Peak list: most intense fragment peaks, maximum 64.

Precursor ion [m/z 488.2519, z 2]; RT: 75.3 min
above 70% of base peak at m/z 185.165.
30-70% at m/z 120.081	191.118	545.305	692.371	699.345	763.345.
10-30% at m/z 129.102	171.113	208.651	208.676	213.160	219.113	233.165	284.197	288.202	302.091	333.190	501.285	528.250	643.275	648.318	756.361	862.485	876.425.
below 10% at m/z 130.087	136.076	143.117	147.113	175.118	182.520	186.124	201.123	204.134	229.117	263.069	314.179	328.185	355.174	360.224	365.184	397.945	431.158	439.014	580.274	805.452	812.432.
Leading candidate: VIDM[Oxidation]PAWK (confidence 99%)
Modifications: oxidation on M4
Elemental formula: C45H70N10O12S
Precursor mass error: -0.3 ppm
Share of listed intensity explained: 42%
Bond coverage: 6 of 7
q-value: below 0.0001
Measured neutral mass: 974.489 Da
Order taken from the database: P5-A6
Peak assignments: 147.113 is y1; 333.190 is y2; 501.285 is y4; 648.318 is y5; 763.345 is y6; 876.425 is y7; 213.160 is b2; 328.185 is b3; 129.102 is y1-H2O; 130.087 is y1-NH3; 699.345 is y6-CH4SO; 812.432 is y7-CH4SO; 185.165 is a2; 355.174 is int PAW; 431.158 is int DM[Oxidation]PA

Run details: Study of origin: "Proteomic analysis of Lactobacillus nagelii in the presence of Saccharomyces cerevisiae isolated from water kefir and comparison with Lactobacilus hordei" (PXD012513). Sample conditions: organism: Liquorilactobacillus hordei; strain: TMW 1.1822; material: whole culture cells; treatment: none (single culture); time: 10 hour; medium: water kefir medium. Digestion enzyme: trypsin. Which instrument and fragmentation? Q Exactive HF and HCD.